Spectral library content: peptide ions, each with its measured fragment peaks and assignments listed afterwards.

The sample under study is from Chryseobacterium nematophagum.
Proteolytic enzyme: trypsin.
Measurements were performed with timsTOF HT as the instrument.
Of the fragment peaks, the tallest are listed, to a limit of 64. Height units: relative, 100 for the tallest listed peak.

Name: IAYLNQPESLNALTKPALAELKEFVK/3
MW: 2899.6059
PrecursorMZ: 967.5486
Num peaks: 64
249.161 1
348.193 10 b3
349.190 2
408.227 2
433.283 4 a4
461.270 2
461.280 2 b4
462.277 2
558.295 2 b5-NH3
575.318 9 b5
575.335 2
590.296 4
592.345 5
623.371 1
650.379 2 y5
675.381 2 a6
686.346 5
686.354 7 b6-NH3
703.380 18 b6
771.101 3
814.122 2
886.522 3 y16++
909.503 2
931.195 1
954.522 3
977.534 2
986.582 2 y18++
1076.634 2 y9
1156.162 2
1212.653 3
1213.662 3
1221.208 2
1244.718 5 y11
1284.191 1
1315.698 3
1473.871 3 y13
1885.118 5 y17
1926.096 2
1934.964 2
1972.134 4
1972.147 4 y18
2084.178 3 y19-NH3
2101.148 2
2163.182 2
2180.226 5 y20-H2O
2198.248 100 y20
2202.308 2
2308.274 11 y21-H2O
2311.261 2
2326.304 26 y21
2405.306 3
2423.329 5 y22-NH3
2440.345 41 y22
2441.388 2
2537.406 3
2553.427 19 y23
2555.456 8
2570.384 1
2699.503 2 y24-NH3
2716.500 22 y24
2770.511 4 y25-NH3
2787.545 2 y25
2882.616 6
2900.621 44 p
How sure: 99%

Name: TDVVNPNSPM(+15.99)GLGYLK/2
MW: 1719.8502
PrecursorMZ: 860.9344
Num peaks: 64
217.082 6 b2
316.154 17 b3
341.221 5
357.175 7
415.221 26 b4
430.192 5
442.272 6
460.756 9
470.265 7
471.264 8
480.283 12 y4
484.250 5
501.267 6 a5
511.253 11 b5-H2O
529.251 11
529.264 24 b5
554.305 7
596.821 7
626.308 21 b6
627.822 8
651.388 5
653.830 13 y12++
656.275 8
696.351 9
726.349 5
727.310 17
791.416 9
814.391 6
840.384 6
842.404 6
853.405 6
894.480 27 y8
911.430 7
920.493 6
962.493 6
981.505 12 y9
982.467 13
1077.519 6
1090.214 10
1094.548 8
1138.547 6
1184.728 7
1192.579 7
1192.601 100 y11
1251.602 40
1306.651 19 y12
1404.706 15
1441.691 7
1476.685 10
1494.684 8
1519.714 7
1603.862 11
1643.749 5
1643.756 5
1674.904 8
1691.851 6
1700.813 19
1700.911 7
1701.718 7
1719.789 73
1719.919 87
1721.882 57
1722.757 19
1722.836 41
How sure: 99%

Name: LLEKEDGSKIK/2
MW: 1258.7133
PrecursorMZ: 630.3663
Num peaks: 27
517.281 6 y9++
532.347 4 y5
543.314 1
548.307 2 b10-H2O++
613.355 2 b5
621.361 3 p-H2O++
647.374 5 y6
728.389 2 b6
758.405 2 y7-H2O
774.364 3
776.418 12 y7
869.438 1
872.440 1 b8
887.449 3
887.491 1 y8-NH3
904.514 12 y8
982.523 1 b9-H2O
1000.536 6 b9
1015.544 7 y9-H2O
1026.591 1
1033.554 12 y9
1095.609 1 b10-H2O
1113.621 6 b10
1128.627 1 y10-H2O
1146.643 11 y10
1259.629 2
1259.727 100 p
How sure: 99%

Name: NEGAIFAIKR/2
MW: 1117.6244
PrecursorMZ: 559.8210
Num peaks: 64
209.058 3
216.098 7 a2
237.100 2
244.095 13 b2
293.160 3
301.111 11 b3
301.122 5
303.213 3 y2
303.222 4
318.217 2
332.198 3 int AIF
344.161 2
372.151 10 b4
412.223 3
416.300 5 y3
417.298 3
422.206 3
428.260 2
432.746 3
438.279 6 y8++
460.256 2
460.291 3 int FAIK
461.258 3
483.217 2
487.336 24 y4
488.346 4
493.792 3 y9-H2O++
495.268 2
497.253 3
503.301 3
531.329 2
550.818 3 p-H2O++
587.267 5
620.338 3
633.779 3
634.406 80 y5
636.064 2
642.342 4
660.255 2
684.328 3
692.357 4
719.329 3
730.467 4 y6-NH3
747.486 51 y6
749.480 4
782.430 3
818.528 28 y7
858.518 5 y8-NH3
860.454 3
875.538 3
875.547 100 y8
885.526 3
929.488 2
987.604 3
988.514 3
988.528 2
1004.587 5 y9
1005.583 6 y9 isotope
1014.572 52
1039.582 8
1082.601 10
1101.598 5
1118.623 18
1119.577 3
How sure: 99%